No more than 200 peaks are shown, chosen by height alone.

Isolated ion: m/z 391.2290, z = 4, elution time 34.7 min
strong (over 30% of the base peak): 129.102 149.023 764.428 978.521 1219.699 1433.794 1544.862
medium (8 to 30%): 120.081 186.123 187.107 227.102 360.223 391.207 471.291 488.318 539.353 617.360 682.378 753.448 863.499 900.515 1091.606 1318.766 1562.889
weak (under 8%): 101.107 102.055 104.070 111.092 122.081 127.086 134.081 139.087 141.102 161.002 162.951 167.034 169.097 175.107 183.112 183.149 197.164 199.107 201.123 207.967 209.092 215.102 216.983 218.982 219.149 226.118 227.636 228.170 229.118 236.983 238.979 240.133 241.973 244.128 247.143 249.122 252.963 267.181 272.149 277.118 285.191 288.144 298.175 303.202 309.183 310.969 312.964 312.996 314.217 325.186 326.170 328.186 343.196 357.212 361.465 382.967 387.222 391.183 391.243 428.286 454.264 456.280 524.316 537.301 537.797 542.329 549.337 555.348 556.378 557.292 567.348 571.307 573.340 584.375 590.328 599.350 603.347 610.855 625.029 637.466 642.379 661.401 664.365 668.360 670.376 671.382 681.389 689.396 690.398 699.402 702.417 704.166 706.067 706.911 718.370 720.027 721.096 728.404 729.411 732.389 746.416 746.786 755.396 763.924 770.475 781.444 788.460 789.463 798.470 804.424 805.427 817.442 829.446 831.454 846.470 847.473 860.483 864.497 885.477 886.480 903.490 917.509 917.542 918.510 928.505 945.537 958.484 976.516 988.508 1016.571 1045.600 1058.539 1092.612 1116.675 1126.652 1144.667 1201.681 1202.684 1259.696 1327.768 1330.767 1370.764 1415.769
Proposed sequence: KDVKIDVFEKGKVG
Conf.: confident
Mods: none
Chemical formula: C71H120N18O21
Theoretical neutral mass: 1560.8875 Da
Matched intensity: 54%
Cleavages seen: 12 of 13
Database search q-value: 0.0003
Organism: Bos taurus
Measured neutral mass: 1560.887 Da
Order not shown by the fragments: V13-G14
Interpreted peaks:
m/z 101.11: a1
m/z 102.06: immonium E
m/z 120.08: immonium F
m/z 175.11: y2
m/z 186.12: internal-KG
m/z 187.11: internal-DV-28
m/z 201.12: internal-ID-28
m/z 215.10: internal-DV
m/z 219.15: internal-VF-28
m/z 226.12: b2-18
m/z 227.10: b2-17
m/z 227.64: b4-17^2
m/z 228.17: internal-VK
m/z 229.12: internal-ID
m/z 244.13: b2
m/z 247.14: internal-VF
m/z 249.12: internal-FE-28
m/z 277.12: internal-FE
m/z 285.19: y3-18
m/z 303.20: y3
m/z 309.18: y6^2
m/z 314.22: internal-KGK
m/z 325.19: b3-18
m/z 326.17: b3-17
m/z 328.19: internal-IDV
m/z 343.20: b3
m/z 357.21: internal-KID
m/z 360.22: y4
m/z 454.26: b4-17
m/z 456.28: internal-DVKI
m/z 471.29: b4
m/z 488.32: y5
m/z 537.30: y10-18^2
m/z 537.80: b9^2
m/z 556.38: a5
m/z 567.35: b5-17
m/z 584.38: b5
m/z 599.35: y6-18
m/z 617.36: y6
m/z 681.39: b6-18
m/z 682.38: b6-17
m/z 699.40: b6
m/z 746.42: y7-18
m/z 764.43: y7
m/z 770.48: a7
m/z 781.44: b7-17
m/z 798.47: b7
m/z 846.47: y8-17
m/z 847.47: y8-17 13C
m/z 863.50: y8
m/z 864.50: y8 13C
m/z 917.54: a8
m/z 928.51: b8-17
m/z 945.54: b8
m/z 978.52: y9
m/z 1091.61: y10
m/z 1092.61: y10 13C
m/z 1201.68: y11-18
m/z 1202.68: b10
m/z 1219.70: y11
m/z 1259.70: b11
m/z 1318.77: y12
m/z 1370.76: b12-17
m/z 1433.79: y13

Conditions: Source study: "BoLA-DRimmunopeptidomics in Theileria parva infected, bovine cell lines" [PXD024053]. Organism of origin: Bos taurus. Immunopeptidomics of Theileria parva-infected bovine lymphocyte cell lines with defined BoLA genotypes, to identify parasite peptides presented by BoLA-I and BoLA-DR as candidate T-cell antigens. These runs hold BoLA-DR (ILA-21) eluted peptides from individual cell lines, split into pooled odd and even HPLC fractions. Was there a digestion step? No, the peptides were measured without protease treatment.